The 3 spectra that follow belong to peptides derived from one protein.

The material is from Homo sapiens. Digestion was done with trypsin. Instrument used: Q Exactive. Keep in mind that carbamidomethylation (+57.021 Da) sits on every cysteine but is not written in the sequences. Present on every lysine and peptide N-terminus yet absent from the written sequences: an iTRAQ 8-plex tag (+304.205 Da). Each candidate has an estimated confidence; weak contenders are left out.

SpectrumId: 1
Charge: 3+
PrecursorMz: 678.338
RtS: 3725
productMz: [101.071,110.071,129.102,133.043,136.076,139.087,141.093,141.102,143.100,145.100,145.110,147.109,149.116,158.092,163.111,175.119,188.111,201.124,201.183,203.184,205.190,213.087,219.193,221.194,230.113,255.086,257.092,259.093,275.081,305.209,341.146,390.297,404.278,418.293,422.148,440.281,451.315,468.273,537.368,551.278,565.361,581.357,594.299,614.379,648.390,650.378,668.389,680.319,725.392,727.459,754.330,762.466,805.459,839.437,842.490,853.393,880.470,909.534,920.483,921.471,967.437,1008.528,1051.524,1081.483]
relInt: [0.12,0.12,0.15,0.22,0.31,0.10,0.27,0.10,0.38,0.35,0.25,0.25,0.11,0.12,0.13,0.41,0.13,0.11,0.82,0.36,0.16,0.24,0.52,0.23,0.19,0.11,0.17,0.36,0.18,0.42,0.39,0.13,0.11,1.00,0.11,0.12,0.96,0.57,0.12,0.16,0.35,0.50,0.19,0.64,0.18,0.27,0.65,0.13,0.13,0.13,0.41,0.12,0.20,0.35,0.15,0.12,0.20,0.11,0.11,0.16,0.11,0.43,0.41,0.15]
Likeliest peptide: LFCNINNVCNFASR
ID confidence: 99%
Fragment assignments:
133.04 → imm. C(cam)
158.09 → y1-NH3+
175.12 → y1+
305.21 → cleaved tag
390.30 → a1+
418.29 → b1+
422.15 → internal FCN
537.37 → a2+
565.36 → b2+
594.30 → y5+
725.39 → b3+
754.33 → y6+
839.44 → b4+
853.39 → y7+
967.44 → y8+
1081.48 → y9+

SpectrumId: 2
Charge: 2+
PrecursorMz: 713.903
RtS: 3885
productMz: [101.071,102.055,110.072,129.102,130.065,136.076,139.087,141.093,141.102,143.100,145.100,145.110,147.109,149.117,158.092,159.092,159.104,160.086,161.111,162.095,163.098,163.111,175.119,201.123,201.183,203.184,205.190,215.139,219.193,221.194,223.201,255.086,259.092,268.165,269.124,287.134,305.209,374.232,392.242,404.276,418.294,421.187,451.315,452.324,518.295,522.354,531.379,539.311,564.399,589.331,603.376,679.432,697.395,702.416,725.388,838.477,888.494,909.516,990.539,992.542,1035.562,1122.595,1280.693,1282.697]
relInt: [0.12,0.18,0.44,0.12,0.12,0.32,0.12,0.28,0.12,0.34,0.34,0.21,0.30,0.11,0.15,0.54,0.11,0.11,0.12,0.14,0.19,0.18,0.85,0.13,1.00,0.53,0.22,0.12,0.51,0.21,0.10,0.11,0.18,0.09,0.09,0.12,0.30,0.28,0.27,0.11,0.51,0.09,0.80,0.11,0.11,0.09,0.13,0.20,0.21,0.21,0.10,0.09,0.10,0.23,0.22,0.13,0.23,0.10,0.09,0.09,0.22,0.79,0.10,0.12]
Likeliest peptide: SFWLATIER
ID confidence: 99%
Fragment assignments:
102.06 → imm. E
158.09 → y1-NH3+
159.09 → imm. W
175.12 → y1+
287.13 → y2-NH3+
392.24 → b1+
518.30 → y4+
539.31 → b2+
589.33 → y5+
697.40 → a3+
702.42 → y6+
725.39 → b3+
838.48 → b4+
888.49 → y7+
909.52 → b5+
992.54 → b6-H2O+
1035.56 → y8+

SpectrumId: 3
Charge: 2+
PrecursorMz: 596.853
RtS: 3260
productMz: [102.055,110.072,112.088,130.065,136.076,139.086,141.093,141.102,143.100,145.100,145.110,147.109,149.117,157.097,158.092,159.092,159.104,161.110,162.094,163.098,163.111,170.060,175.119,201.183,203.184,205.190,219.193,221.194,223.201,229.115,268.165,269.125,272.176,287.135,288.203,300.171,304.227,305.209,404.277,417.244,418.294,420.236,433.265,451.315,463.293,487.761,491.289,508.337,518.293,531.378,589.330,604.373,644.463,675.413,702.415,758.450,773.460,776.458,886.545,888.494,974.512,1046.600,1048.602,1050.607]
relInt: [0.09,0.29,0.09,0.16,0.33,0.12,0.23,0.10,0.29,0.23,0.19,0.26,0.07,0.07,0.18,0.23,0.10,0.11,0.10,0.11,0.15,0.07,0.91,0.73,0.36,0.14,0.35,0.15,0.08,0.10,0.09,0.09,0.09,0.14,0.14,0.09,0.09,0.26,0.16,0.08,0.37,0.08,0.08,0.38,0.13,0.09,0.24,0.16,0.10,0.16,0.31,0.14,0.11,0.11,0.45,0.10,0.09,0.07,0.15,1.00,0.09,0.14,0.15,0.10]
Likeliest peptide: WLATIER
ID confidence: 98%
Fragment assignments:
102.06 → imm. E
112.09 → imm. R-NH3
158.09 → y1-NH3+
159.09 → imm. W
175.12 → y1+
287.14 → y2-NH3+
417.24 → y3+
463.29 → a1+
491.29 → b1+
518.29 → y4+
589.33 → y5+
604.37 → b2+
675.41 → b3+
702.42 → y6+
758.45 → b4-H2O+
776.46 → b4+

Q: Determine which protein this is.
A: Collagen alpha-1(IV) chain (COL4A1, P02462).